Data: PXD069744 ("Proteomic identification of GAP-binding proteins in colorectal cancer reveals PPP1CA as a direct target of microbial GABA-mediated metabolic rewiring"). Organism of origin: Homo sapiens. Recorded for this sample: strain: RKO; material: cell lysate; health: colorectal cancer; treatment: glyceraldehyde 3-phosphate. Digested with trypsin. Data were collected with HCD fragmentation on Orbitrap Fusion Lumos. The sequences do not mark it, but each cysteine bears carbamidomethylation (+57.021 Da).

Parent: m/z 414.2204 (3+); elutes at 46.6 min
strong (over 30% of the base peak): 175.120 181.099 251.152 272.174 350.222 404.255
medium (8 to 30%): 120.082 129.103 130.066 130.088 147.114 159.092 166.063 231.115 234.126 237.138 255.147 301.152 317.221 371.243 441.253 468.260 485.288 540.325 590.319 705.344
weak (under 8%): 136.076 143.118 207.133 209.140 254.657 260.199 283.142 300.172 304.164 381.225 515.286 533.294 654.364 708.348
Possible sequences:
1. IHVWN[Deamidated]GESGIK, secure, 99%
Theoretical neutral mass: 1239.6248 Da; Error: +11.7 ppm; Matched intensity: 34%; Cleavages seen: 9 of 10; Observed mass: 1239.639 Da
Peaks accounted for:
mz,ion
147.114,y1
260.199,y2
317.221,y3
404.255,y4
533.294,y5
590.319,y6
705.344,y7
251.152,b2
350.222,b3
708.348,b6
129.103,y1-H2O
130.088,y1-NH3
515.286,y5-H2O
159.092,immonium W